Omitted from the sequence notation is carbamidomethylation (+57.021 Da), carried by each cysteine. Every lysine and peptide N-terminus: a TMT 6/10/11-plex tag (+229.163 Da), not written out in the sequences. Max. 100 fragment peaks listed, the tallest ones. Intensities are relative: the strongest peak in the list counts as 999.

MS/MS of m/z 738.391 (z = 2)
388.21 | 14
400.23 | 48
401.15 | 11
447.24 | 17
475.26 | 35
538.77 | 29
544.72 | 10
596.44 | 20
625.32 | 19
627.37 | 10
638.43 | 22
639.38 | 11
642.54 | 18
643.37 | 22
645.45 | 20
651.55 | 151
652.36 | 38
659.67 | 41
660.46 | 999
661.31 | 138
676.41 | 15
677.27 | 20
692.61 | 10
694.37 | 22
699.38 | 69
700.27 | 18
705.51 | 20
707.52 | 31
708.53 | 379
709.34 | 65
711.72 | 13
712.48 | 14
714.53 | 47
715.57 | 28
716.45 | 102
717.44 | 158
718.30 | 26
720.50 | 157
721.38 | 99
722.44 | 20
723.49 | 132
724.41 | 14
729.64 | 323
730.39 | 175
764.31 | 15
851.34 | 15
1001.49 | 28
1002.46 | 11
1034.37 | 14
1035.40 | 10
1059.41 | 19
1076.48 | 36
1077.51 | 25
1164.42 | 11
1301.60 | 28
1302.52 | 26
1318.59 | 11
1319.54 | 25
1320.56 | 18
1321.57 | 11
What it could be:
* GTSPSSSSRPQR (99%)
PTMs: only the fixed ones
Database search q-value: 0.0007
Organism: Homo sapiens
Precursor neutral mass: 1474.767 Da
Residues whose order the peaks leave open: G1-S3, P4-S6, S8-R9, P10-Q11
Peak annotations: 400.23 y3, 401.15 y3 13C, 475.26 b3, 538.77 b9^2, 643.37 y5, 651.55 b11^2, 729.64 prec-H2O^2, 730.39 y6, 1001.49 y9, 1002.46 y9 13C, 1076.48 b9, 1077.51 b9 13C, 1301.60 b11, 1302.52 b11 13C

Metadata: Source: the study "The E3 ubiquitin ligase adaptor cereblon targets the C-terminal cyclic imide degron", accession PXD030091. Species in the dataset: Homo sapiens and Bos taurus. Sample conditions: strain: HEK293T; material: cells. The protease here was trypsin. The mass spectrometer used was Orbitrap Fusion Lumos, with CID as the fragmentation method. Fragment tolerance: 0.5 m/z.